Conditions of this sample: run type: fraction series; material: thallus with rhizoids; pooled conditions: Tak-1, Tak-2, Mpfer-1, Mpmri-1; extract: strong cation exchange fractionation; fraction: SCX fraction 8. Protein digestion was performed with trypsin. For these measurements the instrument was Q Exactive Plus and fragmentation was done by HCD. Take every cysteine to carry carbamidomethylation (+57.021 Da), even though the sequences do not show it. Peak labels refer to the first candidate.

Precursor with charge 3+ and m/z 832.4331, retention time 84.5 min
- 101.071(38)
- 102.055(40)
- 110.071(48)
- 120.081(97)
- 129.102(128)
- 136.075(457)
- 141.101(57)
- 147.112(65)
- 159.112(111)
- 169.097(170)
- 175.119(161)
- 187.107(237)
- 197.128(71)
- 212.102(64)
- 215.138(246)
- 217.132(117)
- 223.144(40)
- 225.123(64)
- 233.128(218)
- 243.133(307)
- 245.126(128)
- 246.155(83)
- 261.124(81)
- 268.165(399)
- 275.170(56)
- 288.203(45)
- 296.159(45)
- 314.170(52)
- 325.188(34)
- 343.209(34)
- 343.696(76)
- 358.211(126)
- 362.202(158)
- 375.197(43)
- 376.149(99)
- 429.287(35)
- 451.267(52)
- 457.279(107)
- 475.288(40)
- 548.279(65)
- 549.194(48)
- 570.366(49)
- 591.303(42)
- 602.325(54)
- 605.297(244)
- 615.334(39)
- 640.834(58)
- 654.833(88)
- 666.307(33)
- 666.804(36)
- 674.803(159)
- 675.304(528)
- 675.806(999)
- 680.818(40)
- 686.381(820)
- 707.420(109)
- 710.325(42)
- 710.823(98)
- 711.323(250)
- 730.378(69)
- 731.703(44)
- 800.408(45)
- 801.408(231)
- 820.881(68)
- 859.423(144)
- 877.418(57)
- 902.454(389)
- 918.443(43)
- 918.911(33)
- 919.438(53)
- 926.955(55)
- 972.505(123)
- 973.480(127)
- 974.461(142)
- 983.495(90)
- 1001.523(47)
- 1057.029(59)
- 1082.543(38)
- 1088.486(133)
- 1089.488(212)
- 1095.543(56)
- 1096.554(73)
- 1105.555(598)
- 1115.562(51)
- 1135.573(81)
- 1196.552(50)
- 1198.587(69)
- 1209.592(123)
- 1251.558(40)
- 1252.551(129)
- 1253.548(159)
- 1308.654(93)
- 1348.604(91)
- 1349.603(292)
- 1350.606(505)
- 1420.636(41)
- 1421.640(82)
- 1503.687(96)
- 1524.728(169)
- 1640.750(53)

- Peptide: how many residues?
  It contains 23 residues.

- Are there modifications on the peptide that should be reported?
  Modifications to report: none.

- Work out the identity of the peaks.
  imm Q at 101.07; imm H at 110.07; imm F at 120.08; y1-H2O at 129.10; y1 at 147.11; a2 at 159.11; b2-H2O at 169.10; b2 at 187.11; b3-H2O at 268.17; y2 at 275.17; internal PNL at 325.19; y6++ at 343.70; internal PFL at 358.21; y3 at 362.20; y4-H2O at 457.28; y4 at 475.29; internal PFLVL at 570.37; y6 at 686.38; internal PFLVLH at 707.42; y7 at 801.41; y15++ at 820.88; y16++ at 877.42; y8 at 902.45; y17-NH3++ at 918.44; y17++ at 926.96; y18++ at 983.50; y9 at 1001.52; y19++ at 1057.03; y20-H2O++ at 1096.55; y20++ at 1105.56; y10 at 1115.56; y14 at 1503.69; y15 at 1640.75

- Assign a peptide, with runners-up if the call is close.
  VSVPFLVLHGTDDNVTDPNLSQK
Confidence: 0.99

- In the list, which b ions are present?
  b2.

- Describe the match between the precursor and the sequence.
  +2.8 ppm, based on a calculated m/z of 832.4307.

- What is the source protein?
  Serine aminopeptidase S33 domain-containing protein (AXG93_961s1340, A0A176VTJ5), residues 248 to 270; the same sequence is also encoded elsewhere (other genes: 1).

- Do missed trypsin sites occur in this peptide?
  No missed cleavages.